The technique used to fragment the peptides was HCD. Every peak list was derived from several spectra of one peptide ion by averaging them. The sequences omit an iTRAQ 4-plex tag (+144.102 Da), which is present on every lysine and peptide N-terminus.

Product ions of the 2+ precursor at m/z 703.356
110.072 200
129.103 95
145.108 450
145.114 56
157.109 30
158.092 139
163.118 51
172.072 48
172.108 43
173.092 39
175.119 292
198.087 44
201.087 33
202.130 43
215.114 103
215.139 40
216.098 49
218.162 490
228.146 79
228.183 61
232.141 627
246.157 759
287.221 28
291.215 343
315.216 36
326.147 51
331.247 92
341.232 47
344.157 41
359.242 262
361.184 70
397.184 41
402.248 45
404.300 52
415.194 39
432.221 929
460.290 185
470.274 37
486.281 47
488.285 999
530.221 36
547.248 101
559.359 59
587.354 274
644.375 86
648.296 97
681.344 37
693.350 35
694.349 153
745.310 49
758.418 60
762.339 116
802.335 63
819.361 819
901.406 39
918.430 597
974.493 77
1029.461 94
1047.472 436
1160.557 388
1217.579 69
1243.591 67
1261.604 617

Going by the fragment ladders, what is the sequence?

The neutral mass is 1404.697 Da for the 2+ precursor at m/z 703.356.

y series read C-terminus first; origin at water plus a proton (19.018):
y1 175.119: +156.101 = R
y2 232.141: +57.022 = G
y3 361.184: +129.043 = E
y4 432.221: +71.037 = A
y5 547.248: +115.027 = D
y6 648.296: +101.048 = T
y7 762.339: +114.043 = N
y8 819.361: +57.022 = G
y9 918.430: +99.069 = V
y10 1047.472: +129.042 = E
y11 1160.557: +113.085 = L/I
Spacing between the final y ion and MH+: 245.15 = T with the terminal +144.10

The b ladder begins at 1.007 (a proton) and is read from the N-terminus:
b1 246.157: +245.150 = T with the terminal +144.10
b2 359.242: +113.085 = L/I
b3 488.285: +129.043 = E
b4 587.354: +99.069 = V
b5 644.375: +57.021 = G
b6 758.418: +114.043 = N
b8 974.493: +216.075 = a gap that may be C + L/I, or D + T, or E + S (this step gives no order)

The matching sequence is TIEVGNTDAEGR, which has a calculated mass of 1404.697 Da. The ladders do not distinguish L from I.

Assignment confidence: near certain
Annotation:
175.119  y(1) +R
232.141  y(2) +G
361.184  y(3) +E
432.221  y(4) +A
547.248  y(5) +D
648.296  y(6) +T
762.339  y(7) +N
819.361  y(8) +G
918.430  y(9) +V
1047.472  y(10) +E
1160.557  y(11) +I
246.157  b(1) +T
359.242  b(2) +I
488.285  b(3) +E
587.354  b(4) +V
644.375  b(5) +G
758.418  b(6) +N
974.493  b(8) +TD
157.109  y(1)-H2O
158.092  y(1)-NH3
215.114  y(2)-NH3
344.157  y(3)-NH3
415.194  y(4)-NH3
530.221  y(5)-NH3
745.310  y(7)-NH3
802.335  y(8)-NH3
901.406  y(9)-NH3
1029.461  y(10)-H2O
341.232  b(2)-H2O
470.274  b(3)-H2O
218.162  a(1)
331.247  a(2)
460.290  a(3)
559.359  a(4)
694.349  prec-H2O++
172.072  internal GN
173.092  internal AE-CO
198.087  internal NT-H2O
201.087  internal AE
216.098  internal NT
145.108  intact tag